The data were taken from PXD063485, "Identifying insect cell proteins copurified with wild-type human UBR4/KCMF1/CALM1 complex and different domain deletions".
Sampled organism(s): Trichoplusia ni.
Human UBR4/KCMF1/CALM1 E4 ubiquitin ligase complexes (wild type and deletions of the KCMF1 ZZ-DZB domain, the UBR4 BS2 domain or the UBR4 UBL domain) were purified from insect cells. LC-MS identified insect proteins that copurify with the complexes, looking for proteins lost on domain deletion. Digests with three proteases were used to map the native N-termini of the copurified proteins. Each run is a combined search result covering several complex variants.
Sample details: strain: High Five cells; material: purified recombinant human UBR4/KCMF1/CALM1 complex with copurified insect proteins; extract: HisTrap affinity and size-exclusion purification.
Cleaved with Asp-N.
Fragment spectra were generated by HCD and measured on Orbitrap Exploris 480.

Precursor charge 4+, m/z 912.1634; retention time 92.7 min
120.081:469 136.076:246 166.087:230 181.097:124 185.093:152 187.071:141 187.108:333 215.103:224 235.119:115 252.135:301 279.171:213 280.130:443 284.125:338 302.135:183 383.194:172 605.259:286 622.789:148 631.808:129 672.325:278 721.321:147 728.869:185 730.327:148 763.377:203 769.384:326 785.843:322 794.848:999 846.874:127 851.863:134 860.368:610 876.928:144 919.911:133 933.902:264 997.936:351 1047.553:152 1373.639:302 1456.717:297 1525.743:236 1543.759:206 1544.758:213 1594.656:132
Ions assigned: 166.09 y1 +F, 279.17 y2 +L, 1047.55 y9, 215.10 b2 +DV, 302.14 b3 +S, 730.33 b13 2+, 794.85 b14 2+ +E, 860.37 b15 2+ +M, 933.90 b16 2+ +F, 997.94 b17 2+ +Q, 284.13 b3-H2O, 383.19 b4-H2O, 721.32 b13-H2O 2+, 785.84 b14-H2O 2+, 851.86 b15-NH3 2+, 187.11 a2, 605.26 PTYNE internal, 120.08 F immonium, 136.08 Y immonium
Peptide candidates: {"DVSVPDHHLNDETEMFQPTYNEPVKDSNQLF": "probable, 90%"}
Modifications: none | Precursor mass error: -3.3 ppm | Bond coverage: 10 of 30 | Order not fixed by the main ion series: D1-V2, V4-T13, P18-E22, P23-Q29